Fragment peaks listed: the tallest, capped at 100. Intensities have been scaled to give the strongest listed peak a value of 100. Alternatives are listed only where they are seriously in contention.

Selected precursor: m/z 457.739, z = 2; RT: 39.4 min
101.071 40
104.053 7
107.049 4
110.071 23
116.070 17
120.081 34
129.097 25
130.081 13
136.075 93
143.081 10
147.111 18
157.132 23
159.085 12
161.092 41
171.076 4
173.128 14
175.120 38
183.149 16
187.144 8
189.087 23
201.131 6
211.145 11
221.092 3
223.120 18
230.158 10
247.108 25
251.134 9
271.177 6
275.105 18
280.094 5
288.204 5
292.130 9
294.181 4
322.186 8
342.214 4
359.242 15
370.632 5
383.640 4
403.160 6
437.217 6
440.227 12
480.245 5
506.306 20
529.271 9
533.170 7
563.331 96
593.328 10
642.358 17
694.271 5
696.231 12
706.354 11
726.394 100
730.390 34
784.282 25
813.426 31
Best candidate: TSYGFALR [99%]
PTMs: none; Elemental formula: C42H63N11O12; Calculated mass: 913.4658 Da; Explained intensity: 49%; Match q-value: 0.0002; Protein: Zona pellucida sperm-binding protein 3 (ZP3, A0AAD8CSB6); Position in protein: 244-251
Interpreted peaks: {"120.081": "immonium F", "136.075": "immonium Y", "161.092": "a2", "171.076": "b2-H2O", "175.120": "y1", "189.087": "b2", "221.092": "internal YG", "271.177": "y2-NH3", "288.204": "y2", "342.214": "y3-NH3", "359.242": "y3", "506.306": "y4", "563.331": "y5", "726.394": "y6", "813.426": "y7"}

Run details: organism=Acipenser baerii. Proteolytic enzyme: trypsin. Mass spectrometer: Orbitrap Exploris 480.